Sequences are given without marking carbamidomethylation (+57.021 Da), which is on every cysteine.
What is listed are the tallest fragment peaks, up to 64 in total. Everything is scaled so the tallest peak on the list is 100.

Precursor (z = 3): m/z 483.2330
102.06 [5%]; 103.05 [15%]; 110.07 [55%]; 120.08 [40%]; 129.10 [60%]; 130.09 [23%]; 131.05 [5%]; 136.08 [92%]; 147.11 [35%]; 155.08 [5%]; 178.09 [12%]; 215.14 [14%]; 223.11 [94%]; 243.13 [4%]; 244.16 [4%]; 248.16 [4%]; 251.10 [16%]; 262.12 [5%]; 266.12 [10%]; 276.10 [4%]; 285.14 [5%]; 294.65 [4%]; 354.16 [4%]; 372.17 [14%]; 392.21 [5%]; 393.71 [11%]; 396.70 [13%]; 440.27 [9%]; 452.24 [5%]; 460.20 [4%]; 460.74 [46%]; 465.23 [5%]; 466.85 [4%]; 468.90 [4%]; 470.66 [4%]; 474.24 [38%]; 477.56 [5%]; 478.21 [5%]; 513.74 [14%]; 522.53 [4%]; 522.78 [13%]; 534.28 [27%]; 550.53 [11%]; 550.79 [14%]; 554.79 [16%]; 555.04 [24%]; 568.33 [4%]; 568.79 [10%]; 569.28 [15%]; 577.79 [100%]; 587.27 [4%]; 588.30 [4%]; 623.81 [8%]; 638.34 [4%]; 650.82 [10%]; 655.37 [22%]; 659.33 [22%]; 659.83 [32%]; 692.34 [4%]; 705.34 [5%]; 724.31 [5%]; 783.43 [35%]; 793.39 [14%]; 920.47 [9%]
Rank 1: (carb)-SYSFHQSQHRK
Est. probability: 99%
Could also be: none in contention
Mods: carbamylation on the N-terminus; Chemical formula: C62H90N22O19; Calculated monoisotopic mass: 1446.6753 Da; Share of listed intensity explained: 74%; Backbone bonds with an ion: 9 of 10; Species: Homo sapiens; Residues whose order the peaks leave open: H9-R10
Peaks accounted for: a(1) 103.05, immonium H 110.07, immonium F 120.08, y(1)-H2O 129.10, y(1)-NH3 130.09, b(1) 131.05, immonium Y 136.08, y(1) 147.11, int YS-CO 223.11, int YS 251.10, int HQ 266.12, b(2)-H2O 276.10, int FH 285.14, int SFH-H2O 354.16, int SFH 372.17, y(6)²⁺ 392.21, y(3) 440.27, y(7)-NH3²⁺ 452.24, y(7)²⁺ 460.74, prec-NH3³⁺ 477.56, y(8)²⁺ 534.28, y(4) 568.33, y(9)-H2O²⁺ 568.79, y(9)-NH3²⁺ 569.28, y(9)²⁺ 577.79, y(5)-NH3 638.34, y(10)-NH3²⁺ 650.82, y(5) 655.37, y(10)²⁺ 659.33, y(10)²⁺ 13C 659.83, y(6) 783.43

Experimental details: Biological source: Homo sapiens. Recorded for this sample: strain: U2OS; treatment: hydroxyurea; time: 2 h; extract: His10-SUMO-2 conjugate purification (denaturing). The digestion used trypsin. For these spectra the fragmentation method was HCD.